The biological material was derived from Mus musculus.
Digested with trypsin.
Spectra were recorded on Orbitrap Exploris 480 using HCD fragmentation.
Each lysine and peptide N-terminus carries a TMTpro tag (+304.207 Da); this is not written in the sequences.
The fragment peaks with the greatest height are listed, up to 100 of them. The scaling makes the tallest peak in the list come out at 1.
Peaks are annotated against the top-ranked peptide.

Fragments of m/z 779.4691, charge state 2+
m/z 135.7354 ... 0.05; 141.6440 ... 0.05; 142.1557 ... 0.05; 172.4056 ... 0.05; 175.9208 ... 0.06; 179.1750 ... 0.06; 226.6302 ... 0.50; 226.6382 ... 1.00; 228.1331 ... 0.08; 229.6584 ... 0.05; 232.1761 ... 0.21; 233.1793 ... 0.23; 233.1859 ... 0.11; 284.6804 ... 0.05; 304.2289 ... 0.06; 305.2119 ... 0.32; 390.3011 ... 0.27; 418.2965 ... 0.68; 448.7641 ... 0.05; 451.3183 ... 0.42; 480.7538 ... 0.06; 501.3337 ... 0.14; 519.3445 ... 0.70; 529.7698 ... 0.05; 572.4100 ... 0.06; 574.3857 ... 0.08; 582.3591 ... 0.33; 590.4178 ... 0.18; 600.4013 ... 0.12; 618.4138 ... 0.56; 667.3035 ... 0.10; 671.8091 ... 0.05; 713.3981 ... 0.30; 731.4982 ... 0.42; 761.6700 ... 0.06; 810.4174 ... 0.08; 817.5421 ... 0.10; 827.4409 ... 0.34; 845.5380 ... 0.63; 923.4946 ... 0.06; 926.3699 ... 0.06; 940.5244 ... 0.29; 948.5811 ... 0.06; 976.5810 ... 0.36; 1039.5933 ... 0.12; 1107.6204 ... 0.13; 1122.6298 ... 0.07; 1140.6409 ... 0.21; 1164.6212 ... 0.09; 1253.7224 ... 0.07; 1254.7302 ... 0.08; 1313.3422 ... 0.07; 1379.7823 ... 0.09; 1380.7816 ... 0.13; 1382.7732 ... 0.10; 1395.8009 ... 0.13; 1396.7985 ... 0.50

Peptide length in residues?
It has 8 residues.

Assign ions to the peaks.
451.3183 y1 +K, 582.3591 y2 +M, 713.3981 y3 +M, 827.4409 y4 +N, 940.5244 y5 +L, 1039.5933 y6 +V, 1140.6409 y7 +T, 418.2965 b1 +L, 519.3445 b2 +T, 618.4138 b3 +V, 731.4982 b4 +L, 845.5380 b5 +N, 976.5810 b6 +M, 1107.6204 b7 +M, 810.4174 y4-NH3, 923.4946 y5-NH3, 1122.6298 y7-H2O, 501.3337 b2-H2O, 600.4013 b3-H2O, 390.3011 a1, 590.4178 a3, 817.5421 a5, 948.5811 a6, 228.1331 LN internal, 305.2119 intact tag

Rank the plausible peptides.
LTVLNMMK 0.99

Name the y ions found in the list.
y1, y2, y3, y4, y5, y6 and y7.

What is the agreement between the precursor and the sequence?
That is an error of -2.8 ppm, since the calculated m/z is 779.4712.

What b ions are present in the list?
b1, b2, b3, b4, b5, b6 and b7.

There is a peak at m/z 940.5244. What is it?
m/z: 940.5244 | Ion: y5 | Description: the last 5 residues (LNMMK), charge 1+